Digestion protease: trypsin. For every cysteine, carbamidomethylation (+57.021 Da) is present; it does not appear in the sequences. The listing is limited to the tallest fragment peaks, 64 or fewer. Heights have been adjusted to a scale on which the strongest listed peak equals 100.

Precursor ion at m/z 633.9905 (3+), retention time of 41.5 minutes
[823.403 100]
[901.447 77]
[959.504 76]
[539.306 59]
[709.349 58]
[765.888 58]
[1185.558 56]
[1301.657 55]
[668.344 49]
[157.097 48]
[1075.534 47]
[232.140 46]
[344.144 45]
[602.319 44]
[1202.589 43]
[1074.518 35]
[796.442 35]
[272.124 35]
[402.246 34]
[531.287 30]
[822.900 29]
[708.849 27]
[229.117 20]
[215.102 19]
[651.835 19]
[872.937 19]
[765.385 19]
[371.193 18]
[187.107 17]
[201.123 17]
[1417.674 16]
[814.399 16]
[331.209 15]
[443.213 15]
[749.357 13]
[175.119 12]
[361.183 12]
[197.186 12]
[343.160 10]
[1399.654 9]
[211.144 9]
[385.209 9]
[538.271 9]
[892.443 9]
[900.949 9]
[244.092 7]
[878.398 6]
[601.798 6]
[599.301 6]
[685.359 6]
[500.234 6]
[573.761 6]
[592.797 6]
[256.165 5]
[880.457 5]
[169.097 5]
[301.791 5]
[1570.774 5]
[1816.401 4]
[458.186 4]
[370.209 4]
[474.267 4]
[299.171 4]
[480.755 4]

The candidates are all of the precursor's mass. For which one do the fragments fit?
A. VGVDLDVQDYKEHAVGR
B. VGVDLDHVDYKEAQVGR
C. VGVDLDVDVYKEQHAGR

Candidate A: VGVDLDVQDYKEHAVGR. Matched b and y ions: 19 for A, 12 for B and 15 for C.

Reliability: 99%
Identified fragments: b2 (157.097); y1 (175.119); int VD-CO (187.107); int DL-CO (201.123); int VD (215.102); int DL (229.117); y2 (232.140); int QD (244.092); b3 (256.165); int GVD (272.124); y3 (331.209); int DVQ (343.160); int DLD (344.144); b4 (371.193); int GVDL (385.209); y4 (402.246); int VDLD (443.213); int DVQD (458.186); y5 (539.306); y10-H2O^2 (592.797); b6 (599.301); y10^2 (601.798); y6 (668.344); y12^2 (708.849); y13^2 (765.385); y7 (796.442); y14^2 (822.900); y16^2 (900.949); y8 (959.504); y10-NH3 (1185.558); y10 (1202.589); y11 (1301.657); y12-NH3 (1399.654)
Likely interfering peptide: LAQGLQSGPGNEM[+15.9949]AGIEGR [z=3] - y3 (361.183); b4 (370.209); y4 (474.267); y5 (531.287); y7 (749.357); y8 (878.398)